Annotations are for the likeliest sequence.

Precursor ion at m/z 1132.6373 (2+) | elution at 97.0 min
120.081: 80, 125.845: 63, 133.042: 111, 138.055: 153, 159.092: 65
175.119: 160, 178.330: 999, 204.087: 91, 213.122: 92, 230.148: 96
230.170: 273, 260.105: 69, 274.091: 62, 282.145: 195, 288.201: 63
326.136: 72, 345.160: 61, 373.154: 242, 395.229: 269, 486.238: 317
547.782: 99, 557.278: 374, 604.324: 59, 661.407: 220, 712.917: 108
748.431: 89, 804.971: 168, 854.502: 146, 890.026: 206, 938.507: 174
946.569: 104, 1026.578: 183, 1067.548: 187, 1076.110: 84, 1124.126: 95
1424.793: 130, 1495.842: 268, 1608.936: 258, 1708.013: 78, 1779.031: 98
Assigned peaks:
ion	m/z
y1	175.119
y2	288.201
y5	661.407
y7	938.507
y8	1067.548
y9	1424.793
y9^2	712.917
y10	1495.842
y10^2	748.431
y11	1608.936
y11^2	804.971
y12	1708.013
y12^2	854.502
y13	1779.031
y13^2	890.026
y14^2	946.569
y15^2	1026.578
y16^2	1076.110
b2	213.122
b3	373.154
b4	486.238
b5	557.278
a3	345.160
precursor-NH3^2	1124.126
int. VC[Carbamidomethyl]	260.105
immonium C(cam)	133.042
whole tag	230.170
Matches: {"[Acetyl]-AVC[Carbamidomethyl]IAVIAK[TMT6plex]ENYPLYIR": 0.99}
Molecular formula: C102[13C]4H171N24[15N]O27S
Theoretical neutral mass: 2263.2602 Da
Mass error: -0.0 ppm
From protein: Trafficking protein particle complex subunit 2-like protein (TRAPPC2L, Q9UL33)
Taxon: Homo sapiens
Precursor neutral mass: 2263.260 Da

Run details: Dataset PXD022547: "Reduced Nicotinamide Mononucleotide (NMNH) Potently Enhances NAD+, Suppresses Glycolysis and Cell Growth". The sample was obtained from Homo sapiens. Recorded for this sample: material: cultured cells. Proteolysis: trypsin. These are HCD spectra acquired on Orbitrap Fusion Lumos.